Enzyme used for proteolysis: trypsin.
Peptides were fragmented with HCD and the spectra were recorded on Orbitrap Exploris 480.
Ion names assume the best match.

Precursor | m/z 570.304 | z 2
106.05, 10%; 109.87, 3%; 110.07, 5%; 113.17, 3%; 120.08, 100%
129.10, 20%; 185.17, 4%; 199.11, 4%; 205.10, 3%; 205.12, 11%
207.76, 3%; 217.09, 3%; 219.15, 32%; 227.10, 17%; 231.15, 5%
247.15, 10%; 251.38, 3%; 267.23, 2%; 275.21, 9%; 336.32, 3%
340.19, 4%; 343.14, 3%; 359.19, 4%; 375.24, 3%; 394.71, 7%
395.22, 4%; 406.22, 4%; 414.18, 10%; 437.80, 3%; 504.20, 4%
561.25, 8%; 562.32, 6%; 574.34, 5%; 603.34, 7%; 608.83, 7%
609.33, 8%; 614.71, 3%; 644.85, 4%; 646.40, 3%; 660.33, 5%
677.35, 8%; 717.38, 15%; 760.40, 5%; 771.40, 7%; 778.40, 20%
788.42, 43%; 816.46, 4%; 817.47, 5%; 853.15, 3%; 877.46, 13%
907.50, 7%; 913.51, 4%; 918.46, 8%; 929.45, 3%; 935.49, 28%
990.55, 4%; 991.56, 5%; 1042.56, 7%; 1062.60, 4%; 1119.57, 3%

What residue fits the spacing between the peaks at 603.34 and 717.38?
Observed difference: 114.04. Matching residue: asparagine (N). Residue mass: 114.04.

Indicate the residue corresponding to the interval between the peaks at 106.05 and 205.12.
Taking the difference yields 99.07, in agreement with valine (V), residue mass 99.07.

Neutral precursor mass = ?
1138.593 Da, obtained as 2 × (m/z − 1.00728).

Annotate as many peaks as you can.
y1	106.05
y2	205.12
b3	375.24
b5	603.34
b6	717.38
b6++	359.19
b7	788.42
b7++	394.71
b8	935.49
b7-NH3	771.40
b8-NH3	918.46
a8	907.50
int VF-CO	219.15
int VF	247.15
int PMNA	414.18
int PMNAF	561.25
imm. F	120.08

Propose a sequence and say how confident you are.
KVFPMNAFVS (confident)

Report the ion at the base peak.
At m/z 120.08: imm. F, corresponding to the immonium ion of phenylalanine.

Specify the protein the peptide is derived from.
Uncharacterized protein (C3Y92_17685, A0A4P6HQB5, Solidesulfovibrio carbinolicus), residues 6 to 15.